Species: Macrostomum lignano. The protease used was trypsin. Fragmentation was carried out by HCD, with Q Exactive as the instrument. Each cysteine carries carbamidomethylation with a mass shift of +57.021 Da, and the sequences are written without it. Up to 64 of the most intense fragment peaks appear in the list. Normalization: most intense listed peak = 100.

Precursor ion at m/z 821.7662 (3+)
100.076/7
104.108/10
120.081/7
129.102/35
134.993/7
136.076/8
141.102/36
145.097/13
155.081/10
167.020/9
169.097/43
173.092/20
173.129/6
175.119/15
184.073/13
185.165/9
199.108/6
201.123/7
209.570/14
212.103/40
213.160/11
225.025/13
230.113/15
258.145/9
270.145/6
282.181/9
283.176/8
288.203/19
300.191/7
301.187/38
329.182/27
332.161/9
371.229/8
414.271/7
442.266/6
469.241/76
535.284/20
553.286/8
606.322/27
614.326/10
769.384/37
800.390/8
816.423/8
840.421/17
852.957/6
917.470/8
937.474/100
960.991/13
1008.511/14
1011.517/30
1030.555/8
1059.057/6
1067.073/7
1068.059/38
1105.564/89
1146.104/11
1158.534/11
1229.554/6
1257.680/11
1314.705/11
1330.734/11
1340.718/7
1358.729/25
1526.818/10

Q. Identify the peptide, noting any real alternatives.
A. ATGVLTTDRLTGATPAPAYASSVSR
P(correct): 0.99
Next best: none in contention

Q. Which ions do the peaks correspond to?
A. 937.474 -> y(9); 1105.564 -> y(11); 469.241 -> y(9)^2; 169.097 -> int(PA); 212.103 -> b(3)-H2O; 1068.059 -> y(21)^2; 301.187 -> a(4); 769.384 -> y(7); 141.102 -> int(PA-CO); 1011.517 -> y(20)^2; 329.182 -> b(4); 606.322 -> y(6); 1358.729 -> b(14); 173.092 -> b(2); 535.284 -> y(5); 840.421 -> y(8); 230.113 -> b(3); 175.119 -> y(1); 1008.511 -> y(10); 145.097 -> a(2); 960.991 -> y(19)^2; 213.160 -> int(VL); 1257.680 -> b(13); 1330.734 -> a(14); 1146.104 -> y(23)^2; 1526.818 -> b(16); 155.081 -> b(2)-H2O; 258.145 -> int(TGV); 185.165 -> int(VL-CO); 332.161 -> int(PAY); 553.286 -> y(11)^2; 136.076 -> imm. Y; 371.229 -> int(TGVL); 1340.718 -> b(14)-H2O; 414.271 -> a(5); 1059.057 -> y(21)-H2O^2; 852.957 -> y(17)^2; 199.108 -> int(TP); 270.145 -> int(ATP); 442.266 -> b(5)

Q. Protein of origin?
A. alkaline phosphatase (A0A1I8IPA2), residues 202 to 226; the same sequence is also encoded elsewhere (other genes: 4).

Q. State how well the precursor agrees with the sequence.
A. Calculation gives m/z 821.7661, hence an error of +0.1 ppm.

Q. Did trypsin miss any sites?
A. Number missed: 1, directly after R9.